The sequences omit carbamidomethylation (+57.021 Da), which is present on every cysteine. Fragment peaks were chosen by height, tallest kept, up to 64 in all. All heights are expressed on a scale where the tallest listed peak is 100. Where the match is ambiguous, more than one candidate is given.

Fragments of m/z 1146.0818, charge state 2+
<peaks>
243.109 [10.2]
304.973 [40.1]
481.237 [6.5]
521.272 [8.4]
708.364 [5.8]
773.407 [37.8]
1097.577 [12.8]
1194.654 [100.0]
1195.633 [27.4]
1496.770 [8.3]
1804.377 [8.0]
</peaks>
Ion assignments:
b2: 243.109
b5-17: 521.272
y7: 773.407
y11: 1097.577
y12: 1194.654
y15: 1496.770
Suggested sequence: QNPVVEQSSQPPGGLPSNQLSK
Reliability: uncertain, 60%
Next best: anything else [uncertain, 40%]
Precursor neutral mass: 2290.149 Da

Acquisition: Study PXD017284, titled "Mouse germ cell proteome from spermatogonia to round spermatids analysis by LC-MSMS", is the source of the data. The analysed material came from Mus musculus. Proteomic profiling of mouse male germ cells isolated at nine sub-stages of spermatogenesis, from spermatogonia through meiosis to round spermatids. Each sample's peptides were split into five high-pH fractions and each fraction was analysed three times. The sample: material: male germ cells; fraction: fraction 2. Cleavage enzyme: trypsin. The mass spectrometer used was Q Exactive HF, with HCD as the fragmentation method.